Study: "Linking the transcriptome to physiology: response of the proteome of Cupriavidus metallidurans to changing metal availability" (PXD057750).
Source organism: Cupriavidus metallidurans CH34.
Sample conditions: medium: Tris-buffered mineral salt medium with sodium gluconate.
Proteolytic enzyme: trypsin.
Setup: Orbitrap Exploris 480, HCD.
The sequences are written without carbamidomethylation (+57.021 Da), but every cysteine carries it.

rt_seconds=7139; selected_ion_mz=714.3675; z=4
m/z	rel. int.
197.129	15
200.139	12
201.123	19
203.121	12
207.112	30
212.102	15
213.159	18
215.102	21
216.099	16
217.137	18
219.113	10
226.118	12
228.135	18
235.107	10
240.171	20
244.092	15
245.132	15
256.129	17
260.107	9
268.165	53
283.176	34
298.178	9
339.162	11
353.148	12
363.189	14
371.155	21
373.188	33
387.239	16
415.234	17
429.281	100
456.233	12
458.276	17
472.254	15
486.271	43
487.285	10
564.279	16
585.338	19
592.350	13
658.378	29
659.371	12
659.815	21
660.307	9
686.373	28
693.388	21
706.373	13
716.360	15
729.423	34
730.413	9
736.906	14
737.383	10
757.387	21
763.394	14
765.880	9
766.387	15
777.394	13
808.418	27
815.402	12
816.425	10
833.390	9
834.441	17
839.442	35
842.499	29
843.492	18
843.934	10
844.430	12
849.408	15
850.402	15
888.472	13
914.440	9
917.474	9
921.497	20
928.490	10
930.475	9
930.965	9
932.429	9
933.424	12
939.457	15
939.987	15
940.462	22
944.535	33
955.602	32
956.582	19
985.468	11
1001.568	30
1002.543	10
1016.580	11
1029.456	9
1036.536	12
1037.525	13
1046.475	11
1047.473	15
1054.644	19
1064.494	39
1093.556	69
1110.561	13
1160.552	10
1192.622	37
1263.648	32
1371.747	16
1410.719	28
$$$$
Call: VDTEKFETNIPGIFAVGDIN(deam)TYPGKK (almost certain)
Chemical formula: C130H200N30O42
Calculated monoisotopic mass: 2853.4436 Da
Precursor error: -1.0 ppm
Intensity explained: 38%
Bond coverage: 14 of 25
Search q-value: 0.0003
From protein: Ferredoxin--NADP reductase 2 (Rmet_2452, Q1LKJ7)
Species: Cupriavidus metallidurans
Precursor neutral mass: 2853.441 Da
Stretches of unproven order: V1-D2, T3-E7, T8-N9, P11-I13, P23-K26
Matched peaks:
- 215.102: b2
- 228.135: internal AVG
- 268.165: internal IPG
- 283.176: internal PGK
- 415.234: internal PGIF
- 429.281: y4
- 486.271: internal PGIFA
- 585.338: internal PGIFAV
- 592.350: y5
- 693.388: y6
- 808.418: y7
- 839.442: y16++
- 849.408: b7
- 921.497: y8
- 932.429: b8-H2O
- 933.424: b8-NH3
- 1036.536: y9
- 1046.475: b9-H2O
- 1047.473: b9-NH3
- 1064.494: b9
- 1093.556: y10
- 1160.552: b10-NH3
- 1192.622: y11
- 1263.648: y12
- 1410.719: y13